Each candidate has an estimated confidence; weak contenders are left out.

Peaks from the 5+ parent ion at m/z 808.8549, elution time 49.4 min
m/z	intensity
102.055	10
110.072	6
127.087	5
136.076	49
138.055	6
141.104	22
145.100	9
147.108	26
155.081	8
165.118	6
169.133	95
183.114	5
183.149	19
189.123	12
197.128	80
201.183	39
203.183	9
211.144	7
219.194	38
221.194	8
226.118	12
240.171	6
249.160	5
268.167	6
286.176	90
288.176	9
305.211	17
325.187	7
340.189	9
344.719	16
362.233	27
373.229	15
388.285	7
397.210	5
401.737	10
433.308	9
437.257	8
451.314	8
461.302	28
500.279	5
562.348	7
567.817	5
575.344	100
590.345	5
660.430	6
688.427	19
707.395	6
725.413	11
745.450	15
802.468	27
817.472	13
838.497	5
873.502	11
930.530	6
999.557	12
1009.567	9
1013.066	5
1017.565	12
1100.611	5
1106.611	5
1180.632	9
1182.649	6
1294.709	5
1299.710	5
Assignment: (itraq8)-GVNIGGAGSYIYEK(itraq8)PSAEK(itraq8)PQVTGPIEVPVA
Reliability: probable, 90%
Alternatives: none
PTMs: an iTRAQ 8-plex tag on the N-terminus, an iTRAQ 8-plex tag on K14 and an iTRAQ 8-plex tag on K19; Calculated monoisotopic mass: 4039.2398 Da; Backbone bonds with an ion: 13 of 30; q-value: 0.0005; Specificity: one end was not made by the enzyme; Order taken from the database: I11-K14, P15-V28, V30-A31
Annotation:
102.055	10	immonium E
110.072	6	unassigned
127.087	5	internal GP-CO
136.076	49	immonium Y
138.055	6	unassigned
141.104	22	unassigned
145.100	9	unassigned
147.108	26	unassigned
155.081	8	internal GP
165.118	6	unassigned
169.133	95	internal VP-CO
183.114	5	unassigned
183.149	19	internal PI-CO
189.123	12	y2
197.128	80	internal VP
201.183	39	unassigned
203.183	9	unassigned
211.144	7	internal PI
219.194	38	unassigned
221.194	8	unassigned
226.118	12	internal PQ
240.171	6	unassigned
249.160	5	unassigned
268.167	6	y3-H2O
286.176	90	y3
288.176	9	unassigned
305.211	17	cleaved tag
325.187	7	internal PQV
340.189	9	internal PIE
344.719	16	unassigned
362.233	27	b1
373.229	15	unassigned
388.285	7	unassigned
397.210	5	internal GPIE
401.737	10	unassigned
433.308	9	a2
437.257	8	unassigned
451.314	8	unassigned
461.302	28	b2
500.279	5	unassigned
562.348	7	internal EK(itraq8)
567.817	5	unassigned
575.344	100	b3
590.345	5	unassigned
660.430	6	a4
688.427	19	b4
707.395	6	unassigned
725.413	11	internal YEK(itraq8)
745.450	15	b5
802.468	27	b6
817.472	13	internal PSAEK(itraq8)
838.497	5	internal IYEK(itraq8)
873.502	11	b7
930.530	6	b8
999.557	12	b9-H2O
1009.567	9	b14++
1013.066	5	unassigned
1017.565	12	b9
1100.611	5	unassigned
1106.611	5	unassigned
1180.632	9	b10
1182.649	6	unassigned
1294.709	5	unassigned
1299.710	5	unassigned

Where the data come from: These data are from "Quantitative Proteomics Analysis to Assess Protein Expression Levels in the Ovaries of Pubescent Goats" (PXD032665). Taxonomy: Capra hircus. Sample conditions: strain: Anhui white goat; material: ovary; itraq mix: prepubertal and pubertal ovaries. Digestion enzyme: trypsin. Acquisition instrument: Q Exactive HF.